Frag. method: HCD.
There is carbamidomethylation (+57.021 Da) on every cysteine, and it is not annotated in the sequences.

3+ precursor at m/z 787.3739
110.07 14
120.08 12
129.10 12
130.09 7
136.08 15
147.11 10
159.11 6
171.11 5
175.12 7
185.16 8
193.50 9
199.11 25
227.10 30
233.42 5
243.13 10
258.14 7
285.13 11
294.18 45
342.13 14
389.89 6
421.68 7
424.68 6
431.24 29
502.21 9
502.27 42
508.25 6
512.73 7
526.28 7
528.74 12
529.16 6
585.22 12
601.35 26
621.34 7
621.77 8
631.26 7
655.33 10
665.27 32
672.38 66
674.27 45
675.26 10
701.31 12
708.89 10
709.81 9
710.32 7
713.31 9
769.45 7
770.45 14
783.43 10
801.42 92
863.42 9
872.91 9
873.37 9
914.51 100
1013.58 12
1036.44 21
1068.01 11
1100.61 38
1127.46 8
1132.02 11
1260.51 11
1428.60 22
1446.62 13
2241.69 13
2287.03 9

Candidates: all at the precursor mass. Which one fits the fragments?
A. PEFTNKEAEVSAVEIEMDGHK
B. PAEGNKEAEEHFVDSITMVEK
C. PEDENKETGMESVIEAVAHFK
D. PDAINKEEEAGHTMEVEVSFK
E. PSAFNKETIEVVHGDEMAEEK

Candidate C: PEDENKETGMESVIEAVAHFK. Matched b and y ions per candidate: 3 for A, 2 for B, 19 for C, 3 for D and 2 for E.

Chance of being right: 0.99
Marked peaks: 110.07 [immonium H]; 120.08 [immonium F]; 129.10 [y1-H2O]; 130.09 [y1-NH3]; 147.11 [y1]; 171.11 [AV internal]; 199.11 [a2]; 227.10 [b2]; 243.13 [IE internal]; 258.14 [KE internal]; 285.13 [HF internal]; 294.18 [y2]; 342.13 [b3]; 421.68 [b7(2+)]; 431.24 [y3]; 502.27 [y4]; 585.22 [b5]; 601.35 [y5]; 665.27 [b12-H2O(2+)]; 672.38 [y6]; 674.27 [b12(2+)]; 713.31 [b6]; 801.42 [y7]; 914.51 [y8]; 1013.58 [y9]; 1100.61 [y10]; 1132.02 [y20(2+)]; 1260.51 [b11]; 1428.60 [b13-H2O]; 1446.62 [b13]